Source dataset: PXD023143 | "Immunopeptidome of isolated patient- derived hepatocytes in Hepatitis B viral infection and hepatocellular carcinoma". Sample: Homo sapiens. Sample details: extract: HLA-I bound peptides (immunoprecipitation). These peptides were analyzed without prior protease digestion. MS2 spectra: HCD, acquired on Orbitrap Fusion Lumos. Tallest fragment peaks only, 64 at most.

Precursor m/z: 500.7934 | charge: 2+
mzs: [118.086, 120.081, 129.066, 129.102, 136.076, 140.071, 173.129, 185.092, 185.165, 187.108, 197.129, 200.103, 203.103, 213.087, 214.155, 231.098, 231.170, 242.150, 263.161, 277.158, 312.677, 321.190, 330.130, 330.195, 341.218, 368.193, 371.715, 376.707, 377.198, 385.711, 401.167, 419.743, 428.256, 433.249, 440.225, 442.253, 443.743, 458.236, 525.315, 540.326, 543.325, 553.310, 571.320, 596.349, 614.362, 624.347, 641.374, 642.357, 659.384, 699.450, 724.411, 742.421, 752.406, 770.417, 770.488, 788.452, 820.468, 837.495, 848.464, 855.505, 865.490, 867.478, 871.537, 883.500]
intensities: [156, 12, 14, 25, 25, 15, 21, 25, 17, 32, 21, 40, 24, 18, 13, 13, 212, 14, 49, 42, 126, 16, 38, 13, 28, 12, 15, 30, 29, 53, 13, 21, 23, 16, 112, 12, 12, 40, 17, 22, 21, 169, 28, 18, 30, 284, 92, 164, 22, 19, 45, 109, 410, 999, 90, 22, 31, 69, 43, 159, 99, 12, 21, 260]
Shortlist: {"ETARIAQLV": 0.99}
Modifications: none | Theoretical neutral mass: 999.5713 Da | Error: +1.0 ppm | Explained intensity: 83% | Species: Homo sapiens | Measured neutral mass: 999.572 Da
Explained peaks:
  118.086 y1
  200.103 internal AQ
  203.103 a2
  213.087 b2-H2O
  214.155 internal QL-CO
  231.098 b2
  231.170 y2
  242.150 internal QL
  277.158 b5-H2O 2+
  312.677 b6-H2O 2+
  341.218 y3-H2O
  376.707 b7-H2O 2+
  377.198 b7-NH3 2+
  385.711 b7 2+
  433.249 b8-H2O 2+
  440.225 b4-H2O
  442.253 b8 2+
  458.236 b4
  543.325 a5
  553.310 b5-H2O
  571.320 b5
  614.362 a6
  624.347 b6-H2O
  642.357 b6
  699.450 y6
  742.421 a7
  752.406 b7-H2O
  770.417 b7
  770.488 y7
  855.505 a8
  865.490 b8-H2O
  871.537 y8
  883.500 b8